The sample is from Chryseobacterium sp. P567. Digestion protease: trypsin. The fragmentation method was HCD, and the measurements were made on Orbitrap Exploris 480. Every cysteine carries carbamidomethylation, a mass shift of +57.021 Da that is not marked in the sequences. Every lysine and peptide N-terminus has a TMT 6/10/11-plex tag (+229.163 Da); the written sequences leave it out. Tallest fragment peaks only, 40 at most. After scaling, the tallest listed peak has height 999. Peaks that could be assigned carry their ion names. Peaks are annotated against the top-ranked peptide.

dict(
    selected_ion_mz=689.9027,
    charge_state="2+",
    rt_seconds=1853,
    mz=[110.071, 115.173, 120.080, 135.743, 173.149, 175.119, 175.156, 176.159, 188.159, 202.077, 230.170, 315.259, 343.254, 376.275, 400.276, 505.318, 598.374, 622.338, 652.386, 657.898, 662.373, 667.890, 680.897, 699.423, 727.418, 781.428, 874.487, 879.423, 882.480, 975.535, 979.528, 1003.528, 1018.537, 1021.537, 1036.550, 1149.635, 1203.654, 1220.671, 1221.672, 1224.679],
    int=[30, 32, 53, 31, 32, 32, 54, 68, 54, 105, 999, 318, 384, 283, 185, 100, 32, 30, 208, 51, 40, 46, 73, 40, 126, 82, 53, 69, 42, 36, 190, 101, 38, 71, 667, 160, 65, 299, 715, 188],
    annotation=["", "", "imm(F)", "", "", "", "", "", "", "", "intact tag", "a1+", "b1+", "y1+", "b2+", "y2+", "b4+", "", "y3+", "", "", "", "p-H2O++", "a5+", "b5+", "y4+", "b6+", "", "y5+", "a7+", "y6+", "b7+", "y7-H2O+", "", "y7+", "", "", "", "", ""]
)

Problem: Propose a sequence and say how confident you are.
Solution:
- IGPTEFEK, 99%

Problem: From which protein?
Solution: Protein-L-isoaspartate O-methyltransferase (EG352_06140, A0AAD0YR69, Chryseobacterium indologenes), residues 192 to 199.